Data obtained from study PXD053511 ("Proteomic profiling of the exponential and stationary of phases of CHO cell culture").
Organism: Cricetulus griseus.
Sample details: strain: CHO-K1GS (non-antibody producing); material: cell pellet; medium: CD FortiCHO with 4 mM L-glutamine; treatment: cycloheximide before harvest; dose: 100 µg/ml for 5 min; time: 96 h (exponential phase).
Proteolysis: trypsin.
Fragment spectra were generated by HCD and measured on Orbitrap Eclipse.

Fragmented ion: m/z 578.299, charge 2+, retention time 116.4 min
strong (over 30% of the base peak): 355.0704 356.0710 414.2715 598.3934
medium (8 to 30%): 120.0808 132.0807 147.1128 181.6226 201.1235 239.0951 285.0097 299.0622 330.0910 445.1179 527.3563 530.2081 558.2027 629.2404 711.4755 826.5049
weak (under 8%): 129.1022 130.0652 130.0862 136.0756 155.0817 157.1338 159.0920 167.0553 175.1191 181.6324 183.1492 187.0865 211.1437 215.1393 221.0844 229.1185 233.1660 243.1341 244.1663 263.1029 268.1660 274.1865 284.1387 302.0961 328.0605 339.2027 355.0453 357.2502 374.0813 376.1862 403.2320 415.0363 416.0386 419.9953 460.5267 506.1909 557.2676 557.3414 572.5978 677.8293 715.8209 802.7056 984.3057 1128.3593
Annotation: 147.11 is y1 | 357.25 is y3 | 414.27 is y4 | 527.36 is y5 | 598.39 is y6 | 711.48 is y7 | 826.50 is y8 | 330.09 is b2 | 445.12 is b3 | 558.20 is b4 | 629.24 is b5 | 129.10 is y1-H2O | 130.09 is y1-NH3 | 302.10 is a2 | 530.21 is a4 | 268.17 is internal-LGP | 339.20 is internal-ALGP | 159.09 is immonium W
Top hit: C[Pyro-carbamidomethyl]WDIALGPLK - 0.75
Measured neutral mass: 1154.583 Da